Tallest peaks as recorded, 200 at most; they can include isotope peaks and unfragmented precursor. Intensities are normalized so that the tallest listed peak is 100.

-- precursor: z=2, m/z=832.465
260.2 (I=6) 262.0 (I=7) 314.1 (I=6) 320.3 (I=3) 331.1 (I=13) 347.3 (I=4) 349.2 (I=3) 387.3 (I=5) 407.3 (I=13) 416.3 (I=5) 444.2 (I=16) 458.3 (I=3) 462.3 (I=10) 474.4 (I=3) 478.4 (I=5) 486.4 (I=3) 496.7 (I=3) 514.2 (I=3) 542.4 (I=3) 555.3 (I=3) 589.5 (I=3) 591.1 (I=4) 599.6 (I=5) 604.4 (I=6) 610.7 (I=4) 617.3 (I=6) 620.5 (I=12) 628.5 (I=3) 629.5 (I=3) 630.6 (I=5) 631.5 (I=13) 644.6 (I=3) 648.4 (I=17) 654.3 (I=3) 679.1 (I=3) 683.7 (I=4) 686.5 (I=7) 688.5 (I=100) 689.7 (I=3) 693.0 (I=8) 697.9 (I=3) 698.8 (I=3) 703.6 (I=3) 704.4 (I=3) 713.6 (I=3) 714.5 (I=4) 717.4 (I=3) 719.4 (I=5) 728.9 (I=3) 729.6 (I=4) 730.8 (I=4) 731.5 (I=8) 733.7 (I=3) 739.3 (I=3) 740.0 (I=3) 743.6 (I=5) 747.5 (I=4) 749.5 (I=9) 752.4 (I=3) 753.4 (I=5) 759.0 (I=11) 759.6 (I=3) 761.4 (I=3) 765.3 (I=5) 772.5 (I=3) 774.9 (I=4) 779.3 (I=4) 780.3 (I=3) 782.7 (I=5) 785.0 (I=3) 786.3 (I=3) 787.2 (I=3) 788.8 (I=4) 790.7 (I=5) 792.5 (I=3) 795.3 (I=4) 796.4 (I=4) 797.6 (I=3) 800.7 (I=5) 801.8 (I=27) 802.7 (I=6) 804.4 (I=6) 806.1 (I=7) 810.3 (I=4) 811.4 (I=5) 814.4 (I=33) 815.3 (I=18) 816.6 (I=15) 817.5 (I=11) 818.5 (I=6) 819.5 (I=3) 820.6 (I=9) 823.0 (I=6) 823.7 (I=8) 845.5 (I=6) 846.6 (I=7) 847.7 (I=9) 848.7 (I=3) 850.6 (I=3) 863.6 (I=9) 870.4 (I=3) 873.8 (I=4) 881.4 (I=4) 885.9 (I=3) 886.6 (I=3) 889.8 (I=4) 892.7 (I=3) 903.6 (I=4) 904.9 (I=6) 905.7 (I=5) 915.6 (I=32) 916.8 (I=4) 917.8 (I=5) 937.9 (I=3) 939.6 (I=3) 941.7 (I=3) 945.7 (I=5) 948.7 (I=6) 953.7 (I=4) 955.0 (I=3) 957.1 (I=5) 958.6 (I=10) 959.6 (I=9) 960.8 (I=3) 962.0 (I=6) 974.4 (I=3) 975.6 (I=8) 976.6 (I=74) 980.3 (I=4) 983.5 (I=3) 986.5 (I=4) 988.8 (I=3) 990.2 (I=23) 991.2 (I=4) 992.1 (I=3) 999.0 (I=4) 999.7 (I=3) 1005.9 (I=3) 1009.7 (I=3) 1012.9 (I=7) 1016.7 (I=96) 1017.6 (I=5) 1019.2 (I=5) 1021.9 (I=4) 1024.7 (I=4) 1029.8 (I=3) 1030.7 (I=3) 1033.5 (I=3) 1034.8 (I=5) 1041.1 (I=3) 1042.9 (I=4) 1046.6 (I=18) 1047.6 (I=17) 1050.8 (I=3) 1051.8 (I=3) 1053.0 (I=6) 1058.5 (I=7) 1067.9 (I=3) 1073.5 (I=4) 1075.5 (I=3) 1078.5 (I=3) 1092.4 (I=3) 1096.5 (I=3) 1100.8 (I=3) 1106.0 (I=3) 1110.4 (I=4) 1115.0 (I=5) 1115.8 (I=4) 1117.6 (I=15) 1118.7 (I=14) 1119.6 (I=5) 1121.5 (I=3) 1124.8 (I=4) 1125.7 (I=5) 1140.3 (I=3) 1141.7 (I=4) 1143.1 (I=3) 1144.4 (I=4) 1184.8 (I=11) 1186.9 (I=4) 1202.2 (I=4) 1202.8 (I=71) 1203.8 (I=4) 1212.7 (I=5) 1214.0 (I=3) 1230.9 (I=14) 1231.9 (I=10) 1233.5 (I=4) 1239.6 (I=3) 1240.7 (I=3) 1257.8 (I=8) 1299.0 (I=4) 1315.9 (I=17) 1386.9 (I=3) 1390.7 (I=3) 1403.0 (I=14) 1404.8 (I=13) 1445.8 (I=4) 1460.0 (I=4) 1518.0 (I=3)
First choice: [+57.0215]-FGSLWTNIPLAFLK, possible, 55%; else other, possible, 45%
Neutral mass: 1662.915 Da
Explained peaks:
y2: 260.2
y3: 407.3
y4: 478.4
y6: 688.5
y7: 801.8
y8: 915.6
y9: 1016.7
y10: 1202.8
y11: 1315.9
y12: 1403.0
y13: 1460.0
b3: 349.2
b4: 462.3
b5: 648.4
b6: 749.5
b7: 863.6
b8: 976.6
b9: 1073.5
b11: 1257.8
b12: 1404.8
b13: 1518.0
y9-NH3: 999.7
y10-H2O: 1184.8
b3-H2O: 331.1
b4-H2O: 444.2
b6-H2O: 731.5
b7-H2O: 845.5
b8-H2O: 958.6
b11-NH3: 1240.7
a5: 620.5
prec-H2O^2: 823.7
y6+i: 689.7
y7+i: 802.7
y8+i: 916.8
y9+i: 1017.6
y10+i: 1203.8

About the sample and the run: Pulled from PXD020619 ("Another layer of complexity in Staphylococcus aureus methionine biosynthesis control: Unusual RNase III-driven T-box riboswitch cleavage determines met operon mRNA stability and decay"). Sample species: Staphylococcus aureus subsp. aureus str. Newman. Enzymatic digestion was performed using trypsin. Fragmentation was carried out by CID. Fragments were measured at unit resolution, so match them within 0.5 m/z.